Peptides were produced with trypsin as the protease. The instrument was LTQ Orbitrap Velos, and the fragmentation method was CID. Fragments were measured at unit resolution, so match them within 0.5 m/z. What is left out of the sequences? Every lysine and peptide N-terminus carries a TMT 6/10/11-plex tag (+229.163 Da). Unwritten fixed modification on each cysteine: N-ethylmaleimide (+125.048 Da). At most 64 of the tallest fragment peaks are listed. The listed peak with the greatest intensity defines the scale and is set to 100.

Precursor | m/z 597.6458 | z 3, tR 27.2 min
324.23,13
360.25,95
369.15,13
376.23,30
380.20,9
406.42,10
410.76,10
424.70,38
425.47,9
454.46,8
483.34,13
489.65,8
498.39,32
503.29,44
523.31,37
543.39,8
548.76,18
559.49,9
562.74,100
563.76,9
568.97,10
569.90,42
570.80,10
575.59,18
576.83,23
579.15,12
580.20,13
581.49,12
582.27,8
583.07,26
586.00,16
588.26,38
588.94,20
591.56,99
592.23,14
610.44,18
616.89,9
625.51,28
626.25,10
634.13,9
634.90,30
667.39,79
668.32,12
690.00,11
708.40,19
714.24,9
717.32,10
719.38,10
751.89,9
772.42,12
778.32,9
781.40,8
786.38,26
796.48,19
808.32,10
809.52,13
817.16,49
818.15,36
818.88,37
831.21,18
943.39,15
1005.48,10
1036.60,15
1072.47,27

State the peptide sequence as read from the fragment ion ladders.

The precursor at m/z 597.6458, charge 3+, has a neutral mass of 1789.916 Da.

y series read C-terminus first; origin at water plus a proton (19.018):
y1 376.23: +357.21 = K(+229.16)
y2 523.31: +147.08 = F
y3 610.44: +87.13 = S
y4 667.39: +56.95 = G
y5 796.48: +129.09 = E
y6 943.39: +146.91 = F
y7 1072.47: +129.08 = E
The gap from the last y ion to the whole peptide (MH+) is 718.45, which corresponds to a gap, not read here

Putting the steps together: [718.45 Da]EFEGSFK. This is not a full sequence.

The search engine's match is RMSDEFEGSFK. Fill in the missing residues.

[+229.1629]-RMSD accounts for the 718.45 gap (calc. 718.363).
Its calculated mass is 1789.907 Da, and the precursor gives 1789.916.

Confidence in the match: 0.99
Assignments: 360.25: b(4)^2; 376.23: y(1); 424.70: b(5)^2; 498.39: b(6)^2; 523.31: y(2); 562.74: b(7)^2; 610.44: y(3); 634.90: b(9)^2; 667.39: y(4); 668.32: y(4) 13C; 708.40: b(10)^2; 719.38: b(4); 796.48: y(5); 943.39: y(6); 1072.47: y(7)